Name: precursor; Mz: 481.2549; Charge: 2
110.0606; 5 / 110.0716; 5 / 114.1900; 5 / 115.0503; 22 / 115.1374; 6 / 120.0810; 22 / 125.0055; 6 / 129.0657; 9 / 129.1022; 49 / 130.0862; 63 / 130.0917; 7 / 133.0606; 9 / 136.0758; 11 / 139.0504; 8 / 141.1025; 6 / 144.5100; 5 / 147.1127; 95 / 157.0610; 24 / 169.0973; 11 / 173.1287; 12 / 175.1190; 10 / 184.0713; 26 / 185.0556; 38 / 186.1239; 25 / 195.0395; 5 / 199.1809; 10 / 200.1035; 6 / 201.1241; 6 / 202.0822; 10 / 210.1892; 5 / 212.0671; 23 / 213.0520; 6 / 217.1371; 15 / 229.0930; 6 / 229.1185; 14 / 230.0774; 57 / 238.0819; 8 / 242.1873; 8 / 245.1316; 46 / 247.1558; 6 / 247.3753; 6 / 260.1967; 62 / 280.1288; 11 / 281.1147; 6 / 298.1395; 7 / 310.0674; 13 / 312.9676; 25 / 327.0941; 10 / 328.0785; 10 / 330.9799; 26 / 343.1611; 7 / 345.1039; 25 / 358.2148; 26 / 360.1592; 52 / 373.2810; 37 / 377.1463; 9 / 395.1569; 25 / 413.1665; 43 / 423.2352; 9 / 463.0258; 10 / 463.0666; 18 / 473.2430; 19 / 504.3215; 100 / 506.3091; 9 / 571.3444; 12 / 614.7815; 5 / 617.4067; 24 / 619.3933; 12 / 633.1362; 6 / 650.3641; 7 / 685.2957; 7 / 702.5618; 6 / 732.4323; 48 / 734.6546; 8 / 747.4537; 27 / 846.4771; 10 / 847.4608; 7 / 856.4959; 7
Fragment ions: 202.08 a2, 212.07 b2-H2O, 213.05 b2-NH3, 230.08 b2, 242.19 y2-H2O, 260.20 y2, 343.16 int. NVE, 360.16 int. VEM, 373.28 y3, 473.24 int. VEMI, 504.32 y4, 732.43 y6, 846.48 y7
Candidate: DNVEMIKL - 0.85; something unlisted - 0.15
Calculated mass: 960.4950 Da; Precursor mass error: +0.2 ppm; Backbone bonds with an ion: 5 of 7; Neutral mass: 960.495 Da; Specificity: one end was not made by the enzyme; Order not fixed by the main ion series: V3-E4, K7-L8

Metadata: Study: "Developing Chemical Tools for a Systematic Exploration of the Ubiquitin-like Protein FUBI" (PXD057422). The material is from Homo sapiens. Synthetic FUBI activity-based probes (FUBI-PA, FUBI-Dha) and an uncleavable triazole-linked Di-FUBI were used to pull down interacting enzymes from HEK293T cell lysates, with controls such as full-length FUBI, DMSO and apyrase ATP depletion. Conditions of this sample: strain: HEK293T; material: cell lysate pulldown; extract: neutravidin affinity pulldown. Digestion enzyme: trypsin. Source instrument: Orbitrap Exploris 480. Peaks come from MaxQuant's processed lists, in which most multiply charged fragments are given as 1+.